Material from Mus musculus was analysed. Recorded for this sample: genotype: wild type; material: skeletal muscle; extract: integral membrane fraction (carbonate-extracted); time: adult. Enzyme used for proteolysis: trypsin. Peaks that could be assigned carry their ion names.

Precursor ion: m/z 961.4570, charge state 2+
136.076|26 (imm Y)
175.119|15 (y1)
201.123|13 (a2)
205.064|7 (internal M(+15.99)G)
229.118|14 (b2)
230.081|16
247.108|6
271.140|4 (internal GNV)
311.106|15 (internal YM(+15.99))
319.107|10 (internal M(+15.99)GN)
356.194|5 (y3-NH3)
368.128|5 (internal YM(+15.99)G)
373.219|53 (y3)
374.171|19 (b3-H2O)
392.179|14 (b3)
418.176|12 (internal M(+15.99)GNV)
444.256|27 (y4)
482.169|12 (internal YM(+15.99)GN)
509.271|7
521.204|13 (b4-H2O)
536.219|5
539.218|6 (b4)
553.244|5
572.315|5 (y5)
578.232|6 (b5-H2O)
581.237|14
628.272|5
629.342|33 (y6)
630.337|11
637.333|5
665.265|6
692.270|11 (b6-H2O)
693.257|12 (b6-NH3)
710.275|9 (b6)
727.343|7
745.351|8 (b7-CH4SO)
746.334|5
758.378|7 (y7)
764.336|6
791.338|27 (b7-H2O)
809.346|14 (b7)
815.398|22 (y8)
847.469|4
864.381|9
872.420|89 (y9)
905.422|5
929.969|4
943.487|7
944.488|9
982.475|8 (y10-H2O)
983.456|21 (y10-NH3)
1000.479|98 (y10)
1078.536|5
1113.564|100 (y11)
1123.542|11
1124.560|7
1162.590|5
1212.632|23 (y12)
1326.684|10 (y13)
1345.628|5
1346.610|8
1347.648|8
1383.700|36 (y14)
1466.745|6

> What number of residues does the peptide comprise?
Its length is 18 residues.

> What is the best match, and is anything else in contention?
  EVYM(+15.99)GNVIQGGEGQAPTR [99%]

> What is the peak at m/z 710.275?
The signal at m/z 710.275 corresponds to b6, namely the first 6 residues (EVYMGN), charge 1+.